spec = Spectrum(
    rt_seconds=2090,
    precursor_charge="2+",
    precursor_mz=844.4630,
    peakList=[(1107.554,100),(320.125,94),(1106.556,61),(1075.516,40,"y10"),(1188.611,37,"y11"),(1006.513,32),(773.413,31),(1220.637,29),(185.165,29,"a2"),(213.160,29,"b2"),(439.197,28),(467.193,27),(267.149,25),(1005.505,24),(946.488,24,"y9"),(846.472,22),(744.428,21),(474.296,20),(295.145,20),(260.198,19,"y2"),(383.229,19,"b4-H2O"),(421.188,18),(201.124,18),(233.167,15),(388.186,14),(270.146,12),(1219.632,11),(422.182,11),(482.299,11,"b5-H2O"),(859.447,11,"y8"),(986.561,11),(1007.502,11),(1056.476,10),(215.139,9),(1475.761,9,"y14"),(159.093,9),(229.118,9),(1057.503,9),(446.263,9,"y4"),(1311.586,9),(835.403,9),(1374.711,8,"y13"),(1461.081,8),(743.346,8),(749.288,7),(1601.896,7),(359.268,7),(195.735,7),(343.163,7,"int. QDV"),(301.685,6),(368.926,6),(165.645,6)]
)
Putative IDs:
1) VLTSVIESAQDVADLK, very strong
Modifications: none
Elemental formula: C73H126N18O27
Monoisotopic mass: 1686.9040 Da
Precursor error: +4.4 ppm
Explained intensity: 24%
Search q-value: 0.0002
Termini: one end was not made by the enzyme
Stretches of unproven order: V1-L2, S4-V5, A9-V12, A13-D14, L15-K16

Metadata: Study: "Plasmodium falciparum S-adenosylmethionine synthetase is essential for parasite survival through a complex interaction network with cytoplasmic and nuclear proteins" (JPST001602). Experimental condition: organism: Plasmodium falciparum; strain: NF54; extract: streptavidin pull-down of biotinylated proteins; method: nanoLC-MS/MS Orbitrap Exploris 480 DDA positive mode. Cleaved with trypsin. Precursors were fragmented using HCD.